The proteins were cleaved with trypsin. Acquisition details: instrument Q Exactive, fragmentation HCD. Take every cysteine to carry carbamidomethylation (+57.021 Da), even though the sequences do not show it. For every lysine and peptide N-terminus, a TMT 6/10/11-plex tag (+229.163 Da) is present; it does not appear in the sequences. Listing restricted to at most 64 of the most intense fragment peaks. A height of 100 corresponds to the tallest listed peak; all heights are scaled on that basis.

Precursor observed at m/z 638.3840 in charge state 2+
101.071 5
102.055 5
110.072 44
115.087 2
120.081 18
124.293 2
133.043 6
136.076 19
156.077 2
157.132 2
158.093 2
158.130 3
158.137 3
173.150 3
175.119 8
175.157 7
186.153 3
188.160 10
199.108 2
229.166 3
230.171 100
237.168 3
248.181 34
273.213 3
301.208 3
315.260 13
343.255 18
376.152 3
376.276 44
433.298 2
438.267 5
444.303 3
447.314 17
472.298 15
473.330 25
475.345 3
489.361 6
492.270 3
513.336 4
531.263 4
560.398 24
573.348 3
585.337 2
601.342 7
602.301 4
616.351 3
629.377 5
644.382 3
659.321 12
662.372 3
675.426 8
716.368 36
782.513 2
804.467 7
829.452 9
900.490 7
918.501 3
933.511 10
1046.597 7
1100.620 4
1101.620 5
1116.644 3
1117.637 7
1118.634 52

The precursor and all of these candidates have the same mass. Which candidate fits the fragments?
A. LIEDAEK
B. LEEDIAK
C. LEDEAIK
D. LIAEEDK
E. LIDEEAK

B. The counts of b and y ions that match are 4 for A, 12 for B, 9 for C, 4 for D and 6 for E.

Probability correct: 0.90
Could also be: IEEDLAK (0.05)
Peak identities, assuming the first: y1 = 376.276; y2 = 447.314; y3 = 560.398; y4 = 675.426; y5 = 804.467; y6 = 933.511; b1 = 343.255; b2 = 472.298; b3 = 601.342; b4 = 716.368; b5 = 829.452; b6 = 900.490; a1 = 315.260; a2 = 444.303; a3 = 573.348; precursor-H2O^2 = 629.377; immonium E = 102.055; tag ion = 230.171